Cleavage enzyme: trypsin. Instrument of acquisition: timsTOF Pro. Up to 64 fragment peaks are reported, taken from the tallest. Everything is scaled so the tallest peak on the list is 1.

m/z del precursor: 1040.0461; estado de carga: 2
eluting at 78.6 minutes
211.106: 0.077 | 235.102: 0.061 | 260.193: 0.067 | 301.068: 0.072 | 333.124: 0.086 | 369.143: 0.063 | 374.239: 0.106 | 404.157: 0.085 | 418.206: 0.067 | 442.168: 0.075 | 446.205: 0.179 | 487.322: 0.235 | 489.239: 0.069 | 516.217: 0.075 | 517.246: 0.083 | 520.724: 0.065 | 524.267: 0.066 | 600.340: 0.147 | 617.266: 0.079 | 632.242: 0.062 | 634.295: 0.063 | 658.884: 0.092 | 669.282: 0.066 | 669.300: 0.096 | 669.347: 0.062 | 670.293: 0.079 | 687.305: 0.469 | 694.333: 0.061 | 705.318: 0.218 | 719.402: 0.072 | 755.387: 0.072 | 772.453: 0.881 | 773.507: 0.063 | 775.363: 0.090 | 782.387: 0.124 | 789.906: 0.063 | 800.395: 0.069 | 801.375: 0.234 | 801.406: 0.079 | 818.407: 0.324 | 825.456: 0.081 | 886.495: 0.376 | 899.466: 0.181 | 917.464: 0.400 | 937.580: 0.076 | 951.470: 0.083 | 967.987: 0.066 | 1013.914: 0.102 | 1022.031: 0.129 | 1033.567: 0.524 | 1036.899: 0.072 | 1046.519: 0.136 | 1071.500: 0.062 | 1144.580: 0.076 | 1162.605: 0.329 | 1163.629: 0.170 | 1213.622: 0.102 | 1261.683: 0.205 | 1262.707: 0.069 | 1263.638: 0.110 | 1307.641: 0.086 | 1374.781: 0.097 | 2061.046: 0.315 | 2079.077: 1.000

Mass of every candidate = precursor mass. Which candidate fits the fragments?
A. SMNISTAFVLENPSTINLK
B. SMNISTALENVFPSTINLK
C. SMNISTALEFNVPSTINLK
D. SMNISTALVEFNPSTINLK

SMNISTALVEFNPSTINLK, candidate D. Matched b and y ions by option: 12 for A, 12 for B, 12 for C and 17 for D.

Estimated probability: 0.99
Identified fragments: 260.193: y2+, 333.124: b3+, 374.239: y3+, 446.205: b4+, 487.322: y4+, 516.217: b5-NH3+, 617.266: b6-NH3+, 634.295: b6+, 687.305: b7-H2O+, 705.318: b7+, 772.453: y7+, 800.395: b8-H2O+, 801.375: b8-NH3+, 818.407: b8+, 886.495: y8+, 899.466: b9-H2O+, 917.464: b9+, 1033.567: y9+, 1046.519: b10+, 1144.580: y10-H2O+, 1162.605: y10+, 1261.683: y11+, 1307.641: b12+, 1374.781: y12+, 2079.077: precursor+